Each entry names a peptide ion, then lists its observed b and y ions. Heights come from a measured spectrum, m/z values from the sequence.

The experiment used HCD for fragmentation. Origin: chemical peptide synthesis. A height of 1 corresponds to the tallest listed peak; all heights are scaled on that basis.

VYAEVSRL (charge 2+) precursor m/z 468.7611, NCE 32
m=132.102 i=0.050 = y1
m=263.139 i=0.160 = b2
m=334.176 i=0.030 = b3
m=375.235 i=0.060 = y3
m=474.303 i=0.180 = y4
m=603.346 i=0.250 = y5
m=674.383 i=1.000 = y6
m=837.446 i=0.250 = y7

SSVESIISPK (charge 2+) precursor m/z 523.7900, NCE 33
m=147.113 i=0.060 = y1
m=175.071 i=0.240 = b2
m=244.166 i=0.420 = y2
m=274.140 i=0.050 = b3
m=331.198 i=0.520 = y3
m=403.182 i=0.040 = b4
m=436.758 i=0.030 = y8++
m=444.282 i=0.180 = y4
m=490.214 i=0.020 = b5
m=557.366 i=0.110 = y5
m=603.298 i=0.010 = b6
m=644.398 i=0.710 = y6
m=773.440 i=1.000 = y7
m=872.509 i=0.390 = y8
m=959.541 i=0.040 = y9

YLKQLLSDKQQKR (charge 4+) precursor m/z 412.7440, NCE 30
m=175.119 i=0.120 = y1
m=267.158 i=0.010 = b4++
m=277.155 i=0.050 = b2
m=297.167 i=0.020 = y7+++
m=303.214 i=0.050 = y2
m=323.700 i=0.010 = b5++
m=334.861 i=0.010 = y8+++
m=344.217 i=0.290 = y5++
m=401.730 i=0.130 = y6++
m=405.250 i=0.030 = b3
m=431.272 i=0.130 = y3
m=445.246 i=1.000 = y7++
m=457.940 i=0.160 = y11+++
m=481.271 i=0.030 = b8++
m=495.635 i=0.090 = y12+++
m=501.788 i=0.310 = y8++
m=533.308 i=0.160 = b4
m=558.330 i=0.100 = y9++
m=559.331 i=0.230 = y4
m=622.359 i=0.100 = y10++
m=646.392 i=0.110 = b5
m=686.407 i=0.030 = y11++
m=687.426 i=0.060 = y5
m=802.453 i=0.020 = y6
m=889.485 i=0.030 = y7

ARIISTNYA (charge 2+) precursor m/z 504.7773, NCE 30
m=228.146 i=0.020 = b2
m=253.118 i=0.180 = y2
m=341.230 i=0.030 = b3
m=378.722 i=0.020 = b7++
m=454.314 i=0.240 = b4
m=460.253 i=0.070 = b8++
m=541.346 i=0.130 = b5
m=642.393 i=0.100 = b6
m=756.436 i=1.000 = b7
m=919.500 i=0.040 = b8

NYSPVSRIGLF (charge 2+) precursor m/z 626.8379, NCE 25
m=166.086 i=0.170 = y1
m=278.114 i=0.400 = b2
m=279.170 i=0.030 = y2
m=365.146 i=0.420 = b3
m=444.769 i=0.160 = y8++
m=449.276 i=0.010 = y4
m=487.756 i=0.020 = b9++
m=488.285 i=0.110 = y9++
m=544.298 i=0.050 = b10++
m=605.377 i=0.030 = y5
m=692.409 i=0.080 = y6
m=791.477 i=0.040 = y7
m=804.400 i=0.020 = b7
m=888.530 i=1.000 = y8
m=917.484 i=0.030 = b8
m=974.505 i=0.050 = b9
m=975.562 i=0.420 = y9
m=1087.589 i=0.040 = b10

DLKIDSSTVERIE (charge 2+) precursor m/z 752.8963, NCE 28
m=148.060 i=0.020 = y1
m=229.118 i=0.080 = b2
m=261.145 i=0.020 = y2
m=357.213 i=0.310 = b3
m=417.246 i=0.130 = y3
m=470.297 i=0.570 = b4
m=546.288 i=0.120 = y4
m=585.324 i=0.210 = b5
m=622.828 i=0.140 = b11++
m=638.841 i=1.000 = y11++
m=645.357 i=0.090 = y5
m=672.356 i=0.040 = b6
m=679.370 i=0.140 = b12++
m=695.383 i=0.440 = y12++
m=746.404 i=0.140 = y6
m=759.388 i=0.020 = b7
m=833.436 i=0.180 = y7
m=860.436 i=0.020 = b8
m=920.468 i=0.420 = y8
m=959.504 i=0.010 = b9
m=1035.495 i=0.930 = y9
m=1148.579 i=0.660 = y10
m=1276.674 i=0.020 = y11

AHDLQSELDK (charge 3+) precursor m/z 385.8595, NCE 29
m=147.113 i=0.470 = y1
m=209.103 i=0.470 = b2
m=219.111 i=0.020 = b4++
m=262.140 i=0.570 = y2
m=324.130 i=1.000 = b3
m=375.224 i=0.510 = y3
m=437.214 i=0.480 = b4
m=504.266 i=0.160 = y4
m=565.273 i=0.060 = b5
m=591.298 i=0.440 = y5
m=652.305 i=0.020 = b6